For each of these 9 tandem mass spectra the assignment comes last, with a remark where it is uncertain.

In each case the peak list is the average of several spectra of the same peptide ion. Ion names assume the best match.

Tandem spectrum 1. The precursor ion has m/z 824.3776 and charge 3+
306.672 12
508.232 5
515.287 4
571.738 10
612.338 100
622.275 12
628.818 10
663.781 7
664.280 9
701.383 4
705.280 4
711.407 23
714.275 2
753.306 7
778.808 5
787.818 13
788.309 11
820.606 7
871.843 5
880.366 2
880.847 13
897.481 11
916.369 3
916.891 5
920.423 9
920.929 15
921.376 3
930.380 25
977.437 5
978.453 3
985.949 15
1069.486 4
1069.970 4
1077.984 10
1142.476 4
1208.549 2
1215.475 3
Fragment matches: {"y5": 515.287, "y6": 612.338, "y6++": 306.672, "y7": 711.407, "y8": 897.481, "y11++": 628.818, "b11": 1215.475, "b13++": 714.275, "b15++": 880.847, "b16++": 930.380, "b14-H2O++": 778.808, "b15-H2O++": 871.843, "b16-H2O++": 921.376}
Putative peptide: EPKPEMADSDDPDFWVPPVGSR [90%]

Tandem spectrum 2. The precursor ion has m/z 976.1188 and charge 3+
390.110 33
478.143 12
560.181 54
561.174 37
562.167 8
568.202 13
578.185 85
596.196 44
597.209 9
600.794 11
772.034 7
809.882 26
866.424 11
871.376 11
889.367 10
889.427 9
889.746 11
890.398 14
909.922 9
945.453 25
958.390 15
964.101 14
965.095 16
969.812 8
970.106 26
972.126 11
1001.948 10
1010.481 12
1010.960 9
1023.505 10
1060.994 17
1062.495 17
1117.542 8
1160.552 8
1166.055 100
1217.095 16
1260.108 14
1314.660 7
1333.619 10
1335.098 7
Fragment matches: {"y9": 1023.505, "y10": 1160.552, "y18++": 1010.481, "y19++": 1060.994, "y20++": 1117.542, "y21++": 1166.055, "y23++": 1260.108, "y24++": 1333.619, "y24+++": 889.427, "b5": 596.196, "b18++": 1001.948, "b3-H2O": 390.110, "b5-H2O": 578.185, "b8-H2O": 889.367, "a5": 568.202, "precursor-H2O+++": 970.106, "b5 isotope": 597.209}
Putative peptide: EMM[Oxidation]STPLTMASWGDVIHVPSYESVSR [75%] / EM[Oxidation]MSTPLTMASWGDVIHVPSYESVSR [15%]

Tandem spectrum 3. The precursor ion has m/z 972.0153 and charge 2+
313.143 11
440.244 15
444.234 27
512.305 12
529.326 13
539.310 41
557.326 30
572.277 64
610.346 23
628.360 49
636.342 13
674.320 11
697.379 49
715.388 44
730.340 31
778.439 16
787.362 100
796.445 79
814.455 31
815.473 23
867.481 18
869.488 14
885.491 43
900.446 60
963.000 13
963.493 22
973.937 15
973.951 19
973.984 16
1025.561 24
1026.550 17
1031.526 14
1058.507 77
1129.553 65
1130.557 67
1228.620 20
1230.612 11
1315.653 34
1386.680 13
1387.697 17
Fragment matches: {"y5": 572.277, "y7": 730.340, "y8": 787.362, "y9": 900.446, "y11": 1058.507, "y12": 1129.553, "y13": 1228.620, "y14": 1315.653, "y15": 1386.680, "b5": 444.234, "b6": 557.326, "b7": 628.360, "b8": 715.388, "b9": 814.455, "b10": 885.491, "b6-H2O": 539.310, "b7-H2O": 610.346, "b8-H2O": 697.379, "b9-H2O": 796.445, "b10-H2O": 867.481, "b12-H2O": 1025.561, "a6": 529.326, "precursor-H2O++": 963.000, "precursor-NH3++": 963.493, "internal-GTGP": 313.143, "b12-H2O isotope": 1026.550, "y12 isotope": 1130.557, "y15 isotope": 1387.697}
Putative peptide: GSIVSLASVASAIGGTGPHVY [99%]

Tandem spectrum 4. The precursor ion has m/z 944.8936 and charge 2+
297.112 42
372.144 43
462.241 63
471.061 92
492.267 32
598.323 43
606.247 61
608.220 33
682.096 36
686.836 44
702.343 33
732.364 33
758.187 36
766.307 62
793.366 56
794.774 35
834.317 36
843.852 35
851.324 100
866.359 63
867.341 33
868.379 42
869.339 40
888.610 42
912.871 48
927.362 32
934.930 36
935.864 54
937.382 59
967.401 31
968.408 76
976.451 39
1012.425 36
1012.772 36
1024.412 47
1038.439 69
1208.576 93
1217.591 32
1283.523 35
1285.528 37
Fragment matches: {"y7": 866.359, "y8": 967.401, "y9": 1038.439, "y11": 1283.523, "b4": 372.144, "b6": 606.247, "b8": 851.324, "b3-H2O": 297.112, "precursor-H2O++": 935.864}
Putative peptide: EGQGSFNMATTMDNETR [90%]

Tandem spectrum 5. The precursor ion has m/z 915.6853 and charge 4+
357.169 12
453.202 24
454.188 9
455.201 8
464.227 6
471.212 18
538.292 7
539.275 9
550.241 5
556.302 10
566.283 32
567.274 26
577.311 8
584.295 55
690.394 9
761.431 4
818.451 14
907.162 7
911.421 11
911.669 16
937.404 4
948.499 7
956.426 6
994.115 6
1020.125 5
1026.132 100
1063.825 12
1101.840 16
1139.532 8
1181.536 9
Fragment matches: {"y4": 464.227, "y5": 577.311, "y6": 690.394, "y7": 761.431, "y8": 818.451, "y11++": 567.274, "y29+++": 1026.132, "y30+++": 1063.825, "y31+++": 1101.840, "y32+++": 1139.532, "b3": 357.169, "b4": 471.212, "b5": 584.295, "b4-H2O": 453.202, "b4-NH3": 454.188, "b5-H2O": 566.283, "a5": 556.302, "precursor-NH3++++": 911.421, "precursor-NH3++++ isotope": 911.669}
Putative peptide: ENLNLPLDTPVSLEHDIHDSDDGADEGAIISTEK [90%]

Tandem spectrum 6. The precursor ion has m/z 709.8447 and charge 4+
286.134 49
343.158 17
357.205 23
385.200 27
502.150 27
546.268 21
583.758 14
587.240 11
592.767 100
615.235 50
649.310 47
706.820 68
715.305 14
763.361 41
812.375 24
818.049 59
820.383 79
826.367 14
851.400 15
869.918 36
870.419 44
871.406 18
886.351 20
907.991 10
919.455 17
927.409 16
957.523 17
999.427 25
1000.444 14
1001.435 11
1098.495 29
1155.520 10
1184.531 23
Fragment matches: {"y4": 546.268, "y7": 871.406, "y10": 1184.531, "y10++": 592.767, "y11++": 649.310, "y12++": 706.820, "y13++": 763.361, "y14++": 820.383, "y15++": 869.918, "y16++": 919.455, "y21+++": 818.049, "b3": 286.134, "b4": 385.200, "b8": 886.351, "b9": 999.427, "b10": 1098.495, "y10-H2O++": 583.758, "a4": 357.205, "internal-NLD": 343.158, "internal-PEC[Carbamidomethyl]D": 502.150, "internal-PEC[Carbamidomethyl]DL": 615.235, "y15++ isotope": 870.419, "b9 isotope": 1000.444, "b9 2nd isotope": 1001.435}
Putative peptide: GLDVPEC[Carbamidomethyl]DLVVNLDLPTDSTHYAHR [99%]

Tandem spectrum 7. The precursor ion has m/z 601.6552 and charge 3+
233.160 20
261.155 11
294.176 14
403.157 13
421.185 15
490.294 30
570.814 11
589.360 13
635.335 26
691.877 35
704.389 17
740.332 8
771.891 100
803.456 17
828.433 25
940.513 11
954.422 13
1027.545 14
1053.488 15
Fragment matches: {"y2": 294.176, "y4": 490.294, "y5": 589.360, "y6": 704.389, "y7": 803.456, "y8": 940.513, "y9": 1027.545, "y10++": 570.814, "y11++": 635.335, "y12++": 691.877, "y13++": 771.891, "y14++": 828.433, "b2": 261.155, "b3": 421.185, "a2": 233.160, "internal-C[Carbamidomethyl]LE": 403.157}
Putative peptide: FLC[Carbamidomethyl]LELSHVDVPVFK [99%]

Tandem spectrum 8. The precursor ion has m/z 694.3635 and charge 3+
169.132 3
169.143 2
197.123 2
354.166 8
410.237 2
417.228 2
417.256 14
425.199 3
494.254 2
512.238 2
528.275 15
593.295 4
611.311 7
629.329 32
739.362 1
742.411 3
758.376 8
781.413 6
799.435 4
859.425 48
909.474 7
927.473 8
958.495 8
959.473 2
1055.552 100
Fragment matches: {"y3": 417.256, "y6": 758.376, "y7": 859.425, "y8": 958.495, "y9": 1055.552, "y9++": 528.275, "b6": 629.329, "b7": 742.411, "b8": 799.435, "b10": 927.473, "b3-H2O": 354.166, "b4-H2O": 425.199, "b5-H2O": 512.238, "b6-H2O": 611.311, "b8-H2O": 781.413, "b10-H2O": 909.474}
Putative peptide: EELASVLGAGVPVTEPDLER [90%]

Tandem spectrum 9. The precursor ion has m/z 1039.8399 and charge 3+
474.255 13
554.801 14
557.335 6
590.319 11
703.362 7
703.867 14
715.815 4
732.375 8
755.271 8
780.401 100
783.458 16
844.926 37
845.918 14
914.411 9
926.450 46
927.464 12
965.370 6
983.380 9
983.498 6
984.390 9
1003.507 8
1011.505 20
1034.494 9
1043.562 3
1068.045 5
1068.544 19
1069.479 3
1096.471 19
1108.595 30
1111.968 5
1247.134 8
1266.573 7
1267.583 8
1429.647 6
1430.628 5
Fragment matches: {"y4": 474.255, "y7": 783.458, "y10": 1108.595, "y10++": 554.801, "y11++": 590.319, "y13++": 703.362, "y15++": 780.401, "y16++": 844.926, "y17++": 926.450, "y19++": 1011.505, "y20++": 1068.045, "b6": 755.271, "b8": 983.380, "b9": 1096.471, "b11": 1266.573, "b12": 1429.647, "b8-H2O": 965.370, "b8 isotope": 984.390, "b11 isotope": 1267.583, "b12 isotope": 1430.628}
Putative peptide: EFDSFEDILGLYEPGPEAPNNPLVAEVR [90%]

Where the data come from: Species of origin: Zea mays. MS2 fragmentation method: CID.